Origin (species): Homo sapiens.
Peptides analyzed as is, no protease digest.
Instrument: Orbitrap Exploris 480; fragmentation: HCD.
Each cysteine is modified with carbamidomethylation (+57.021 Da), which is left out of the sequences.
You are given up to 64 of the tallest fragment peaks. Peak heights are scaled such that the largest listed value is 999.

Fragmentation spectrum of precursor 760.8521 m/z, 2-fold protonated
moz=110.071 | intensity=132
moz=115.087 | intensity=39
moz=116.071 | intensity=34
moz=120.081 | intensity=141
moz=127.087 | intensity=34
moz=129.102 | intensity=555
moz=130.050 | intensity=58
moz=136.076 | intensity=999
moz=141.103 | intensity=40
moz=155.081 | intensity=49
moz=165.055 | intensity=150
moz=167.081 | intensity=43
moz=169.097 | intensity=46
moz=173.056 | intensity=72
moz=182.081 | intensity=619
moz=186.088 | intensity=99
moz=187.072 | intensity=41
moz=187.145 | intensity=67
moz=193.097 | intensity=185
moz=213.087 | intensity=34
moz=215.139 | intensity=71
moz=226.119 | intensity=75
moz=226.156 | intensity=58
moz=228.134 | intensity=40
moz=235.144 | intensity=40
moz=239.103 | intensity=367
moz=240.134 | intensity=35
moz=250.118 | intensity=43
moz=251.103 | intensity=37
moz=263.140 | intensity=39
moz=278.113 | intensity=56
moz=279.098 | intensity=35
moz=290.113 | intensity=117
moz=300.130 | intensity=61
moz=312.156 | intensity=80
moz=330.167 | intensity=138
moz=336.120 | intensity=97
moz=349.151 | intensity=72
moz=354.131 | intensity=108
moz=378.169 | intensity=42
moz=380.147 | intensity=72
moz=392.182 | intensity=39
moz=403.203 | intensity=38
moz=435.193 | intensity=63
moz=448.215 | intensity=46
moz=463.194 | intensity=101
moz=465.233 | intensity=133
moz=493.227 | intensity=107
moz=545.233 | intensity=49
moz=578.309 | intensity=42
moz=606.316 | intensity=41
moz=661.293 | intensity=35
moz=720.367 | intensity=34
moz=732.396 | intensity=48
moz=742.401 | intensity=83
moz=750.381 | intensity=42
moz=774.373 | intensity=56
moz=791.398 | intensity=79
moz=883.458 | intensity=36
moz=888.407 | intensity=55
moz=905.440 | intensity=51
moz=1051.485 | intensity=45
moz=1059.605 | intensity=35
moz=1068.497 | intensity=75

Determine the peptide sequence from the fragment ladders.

The 2+ precursor at m/z 760.8521 corresponds to a neutral mass of 1519.690 Da.

y series from the C-terminal end, starting value H2O + H+ (19.018):
y1 182.081: +163.063 = Y
y2 239.103: +57.022 = G
y3 354.131: +115.028 = D
Step from the last y ion to MH+: 1166.57 = a stretch of undetermined residues

The b series goes from the N-terminus, and its starting value is a proton (1.007):
b2 215.139: +214.132 = a gap that may be L/I + T (this step gives no order)
b3 330.167: +115.028 = D
b4 493.227: +163.060 = Y
b5 606.316: +113.089 = L/I
b6 720.367: +114.051 = N
b7 791.398: +71.031 = A
b8 905.440: +114.042 = N
b9 1068.497: +163.057 = Y

Across the two ladders, b 1068.497 to the complement of y 354.131: 99.08 = V

From these steps alone: [gap 214.132]DYLNANYVDGY. L is written for L/I.

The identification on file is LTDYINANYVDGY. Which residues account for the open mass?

Gap 214.132 -> LT (214.132)
Calculated mass 1519.683 Da; observed 1519.690 Da.

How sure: 99%
Marked peaks: 182.08 y1+; 239.10 y2+; 354.13 y3+; 215.14 b2+; 330.17 b3+; 493.23 b4+; 606.32 b5+; 720.37 b6+; 791.40 b7+; 905.44 b8+; 1068.50 b9+; 336.12 y3-H2O+; 435.19 y4-H2O+; 312.16 b3-H2O+; 774.37 b7-NH3+; 888.41 b8-NH3+; 1051.49 b9-NH3+; 187.15 a2+; 465.23 a4+; 173.06 internal-DG; 186.09 internal-NA; 228.13 internal-IN; 235.14 internal-YV-CO; 250.12 internal-NY-CO; 251.10 internal-DY-CO; 263.14 internal-YV; 278.11 internal-NY; 279.10 internal-DY; 300.13 internal-NAN; 349.15 internal-ANY; 378.17 internal-YVD; 380.15 internal-TDY; 392.18 internal-DYI; 463.19 internal-NANY; 136.08 immonium Y